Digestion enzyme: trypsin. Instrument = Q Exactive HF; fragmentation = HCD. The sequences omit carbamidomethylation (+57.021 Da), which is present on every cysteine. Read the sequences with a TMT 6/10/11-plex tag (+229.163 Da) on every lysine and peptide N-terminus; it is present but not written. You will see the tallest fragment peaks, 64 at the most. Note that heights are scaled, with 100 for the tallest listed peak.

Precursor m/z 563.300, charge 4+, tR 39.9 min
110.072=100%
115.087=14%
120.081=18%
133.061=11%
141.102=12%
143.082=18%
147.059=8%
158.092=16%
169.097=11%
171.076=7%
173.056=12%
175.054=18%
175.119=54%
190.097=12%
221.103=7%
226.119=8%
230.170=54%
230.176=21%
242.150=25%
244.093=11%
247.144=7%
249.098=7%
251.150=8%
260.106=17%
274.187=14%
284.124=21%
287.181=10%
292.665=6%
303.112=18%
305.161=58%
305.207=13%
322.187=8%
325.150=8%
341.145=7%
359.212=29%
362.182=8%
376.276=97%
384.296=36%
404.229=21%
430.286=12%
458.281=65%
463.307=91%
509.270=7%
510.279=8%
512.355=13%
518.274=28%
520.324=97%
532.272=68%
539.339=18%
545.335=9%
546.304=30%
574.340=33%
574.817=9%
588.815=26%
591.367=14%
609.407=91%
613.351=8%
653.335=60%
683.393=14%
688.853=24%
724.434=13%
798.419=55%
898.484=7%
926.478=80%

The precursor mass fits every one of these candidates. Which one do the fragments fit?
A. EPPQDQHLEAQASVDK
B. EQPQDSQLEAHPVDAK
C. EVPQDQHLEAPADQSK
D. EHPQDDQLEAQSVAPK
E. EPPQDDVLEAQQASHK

C
Count of matched b and y ions: 2 for A, 2 for B, 12 for C, 2 for D and 2 for E.

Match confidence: 99%
Fragment ions: 110.072: H immonium | 141.102: internal AP-CO | 169.097: internal AP | 226.119: internal PQ | 230.170: cleaved tag | 244.093: internal QD | 251.150: internal HL | 284.124: internal PAD | 287.181: y3-H2O++ | 341.145: internal PQD | 359.212: b1+ | 376.276: y1+ | 430.286: a2+ | 458.281: b2+ | 463.307: y2+ | 532.272: b7++ | 574.340: y3-NH3+ | 588.815: b8++ | 591.367: y3+ | 653.335: b9++ | 683.393: b4+ | 688.853: b10++ | 798.419: b5+ | 898.484: a6+ | 926.478: b6+